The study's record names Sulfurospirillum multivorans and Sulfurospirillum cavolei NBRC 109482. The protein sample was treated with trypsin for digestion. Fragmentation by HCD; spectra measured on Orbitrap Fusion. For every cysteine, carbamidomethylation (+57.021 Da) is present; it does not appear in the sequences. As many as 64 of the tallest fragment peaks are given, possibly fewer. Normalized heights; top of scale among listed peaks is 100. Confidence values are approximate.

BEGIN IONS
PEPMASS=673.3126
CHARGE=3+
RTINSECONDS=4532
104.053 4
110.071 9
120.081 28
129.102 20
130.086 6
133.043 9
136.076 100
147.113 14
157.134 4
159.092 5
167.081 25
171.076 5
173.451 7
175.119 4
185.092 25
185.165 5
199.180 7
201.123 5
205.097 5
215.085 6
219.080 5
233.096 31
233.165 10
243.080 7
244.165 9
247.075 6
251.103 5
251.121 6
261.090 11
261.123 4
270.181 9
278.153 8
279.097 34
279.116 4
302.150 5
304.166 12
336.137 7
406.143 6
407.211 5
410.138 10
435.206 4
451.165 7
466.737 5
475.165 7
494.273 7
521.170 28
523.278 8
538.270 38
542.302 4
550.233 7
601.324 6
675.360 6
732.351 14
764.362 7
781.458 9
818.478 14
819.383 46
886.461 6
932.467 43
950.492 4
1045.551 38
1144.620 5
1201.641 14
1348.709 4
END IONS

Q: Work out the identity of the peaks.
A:
136.076	immonium Y
819.383	y7
932.467	y8
1045.551	y9
538.270	y4
279.097	internal YD
233.096	a2
521.170	b4-H2O
120.081	immonium F
129.102	y1-H2O
732.351	y6
147.113	y1
1201.641	y11
304.166	internal FGV
261.090	b2
410.138	internal MYD
270.181	internal GVI
110.071	immonium H
278.153	y2
523.278	y9^2+
451.165	internal DMFG
243.080	b2-H2O
336.137	internal MFG
251.121	internal MF-CO
130.086	y1-NH3
406.143	b3-H2O
601.324	y11^2+
247.075	internal DM
205.097	internal FG
201.123	internal IS
219.080	internal DM-CO
251.103	internal YD-CO
466.737	y8^2+
1144.620	y10
435.206	internal MFGV
279.116	internal MF
261.123	internal PY
104.053	immonium M
1348.709	y12

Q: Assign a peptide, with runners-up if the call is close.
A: EMYDMFGVIISGHPYMK (confident)

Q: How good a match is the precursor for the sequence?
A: Compared with the calculated m/z (673.3122), the error amounts to +0.6 ppm.

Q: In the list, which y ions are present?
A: y1, y2, y4, y6, y7, y8, y9, y10, y11 and y12.